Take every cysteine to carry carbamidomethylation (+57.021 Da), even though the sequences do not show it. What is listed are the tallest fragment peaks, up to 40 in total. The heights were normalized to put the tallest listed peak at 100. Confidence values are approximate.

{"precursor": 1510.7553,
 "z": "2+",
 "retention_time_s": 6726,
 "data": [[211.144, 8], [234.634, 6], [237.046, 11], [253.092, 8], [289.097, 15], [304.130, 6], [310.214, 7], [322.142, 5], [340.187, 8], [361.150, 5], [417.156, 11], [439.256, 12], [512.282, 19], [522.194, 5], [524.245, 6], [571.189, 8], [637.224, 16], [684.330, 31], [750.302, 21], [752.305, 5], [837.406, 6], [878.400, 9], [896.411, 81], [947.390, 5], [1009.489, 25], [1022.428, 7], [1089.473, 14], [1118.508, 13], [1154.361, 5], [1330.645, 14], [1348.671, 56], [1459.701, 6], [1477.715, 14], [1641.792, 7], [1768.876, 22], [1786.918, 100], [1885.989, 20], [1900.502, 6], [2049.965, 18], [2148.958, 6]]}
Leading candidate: YASICQQNGIVPIVEPEILPDGDHDLK
Confidence: 0.90
Next best: none found
Modifications: only the fixed ones
Chemical formula: C133H210N34O44S
Calculated mass: 3019.4961 Da
Explained intensity: 72%
Order not fixed by the main ion series: Y1-S3, I4-G9, P12-V14, P16-I18, P20-D21, G22-D23, H24-K27
Identified fragments:
m/z 1786.92: y16
m/z 896.41: y8
m/z 1348.67: y12
m/z 684.33: y6
m/z 1009.49: y9
m/z 1885.99: y17
m/z 512.28: y4
m/z 637.22: internal PDGDHD
m/z 289.10: internal CQ
m/z 1477.72: y13
m/z 439.26: internal PIVE
m/z 417.16: internal CQQ
m/z 878.40: y8-H2O
m/z 253.09: internal DH
m/z 340.19: internal PEI
m/z 211.14: internal PI
m/z 310.21: internal IVP
m/z 1022.43: b9
m/z 1459.70: y13-H2O
m/z 304.13: b3-H2O
m/z 322.14: b3
m/z 522.19: internal PDGDH

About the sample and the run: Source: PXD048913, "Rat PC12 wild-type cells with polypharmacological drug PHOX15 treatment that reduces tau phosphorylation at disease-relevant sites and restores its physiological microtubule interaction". Source species: Rattus norvegicus. Protease used: trypsin. Which instrument? Q Exactive.